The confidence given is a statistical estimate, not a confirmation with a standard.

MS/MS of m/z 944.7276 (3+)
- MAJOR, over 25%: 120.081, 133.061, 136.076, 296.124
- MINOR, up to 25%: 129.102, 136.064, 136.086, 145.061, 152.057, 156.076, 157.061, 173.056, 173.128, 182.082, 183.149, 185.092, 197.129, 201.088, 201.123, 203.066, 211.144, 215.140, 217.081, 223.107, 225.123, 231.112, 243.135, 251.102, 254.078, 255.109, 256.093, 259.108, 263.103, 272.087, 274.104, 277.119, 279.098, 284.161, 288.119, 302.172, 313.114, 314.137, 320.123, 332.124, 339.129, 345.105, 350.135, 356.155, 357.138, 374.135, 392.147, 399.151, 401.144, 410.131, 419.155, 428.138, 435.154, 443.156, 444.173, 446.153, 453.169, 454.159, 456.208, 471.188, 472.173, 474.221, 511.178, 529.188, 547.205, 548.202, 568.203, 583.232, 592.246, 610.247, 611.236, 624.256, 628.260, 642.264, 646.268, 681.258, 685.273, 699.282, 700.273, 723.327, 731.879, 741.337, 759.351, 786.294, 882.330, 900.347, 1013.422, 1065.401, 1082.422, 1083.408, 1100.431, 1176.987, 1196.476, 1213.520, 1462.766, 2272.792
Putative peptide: GDGDTTVIGGPSGNDGGNSAEIEFDSSYN
Chance of being right: 90%
Modifications: none
Monoisotopic mass: 2831.1642 Da
Error: -1.1 ppm
Intensity explained: 62%
Bond coverage: 8 of 28
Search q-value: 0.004
Protein: GPI anchored protein, putative (AFUA_4G09600, Q4WPK6)
Location: 210-238
Cleavage: one end was not made by the enzyme
Fragment assignments:
mz,ion
120.081,immonium F
133.061,y1
136.076,immonium Y
145.061,a2
173.056,b2
173.128,internal TV-CO
185.092,internal PS
201.088,internal AE
201.123,internal TV
203.066,internal DS
215.140,internal EI-CO
217.081,internal DT
223.107,internal SY-CO
225.123,internal EI-H2O
243.135,internal EI
251.102,internal SY
256.093,internal GDT-H2O
259.108,internal EF-H2O
263.103,internal FD
274.104,internal GDT
277.119,internal EF
279.098,y2-NH3
284.161,internal TTV-H2O
288.119,internal SAE
296.124,y2
302.172,internal TTV
332.124,internal FDS-H2O
345.105,b4
350.135,internal FDS
356.155,internal PSGN
374.135,internal EFD-H2O
392.147,internal EFD
428.138,b5-H2O
446.153,b5
471.188,internal PSGND
529.188,b6-H2O
547.205,b6
628.260,b7-H2O
646.268,b7
741.337,b8-H2O
759.351,b8

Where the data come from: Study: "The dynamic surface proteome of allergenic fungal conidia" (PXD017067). Experimental condition: strain: CEA10; material: resting conidia. Peptides were produced with trypsin as the protease. The instrument used was Q Exactive.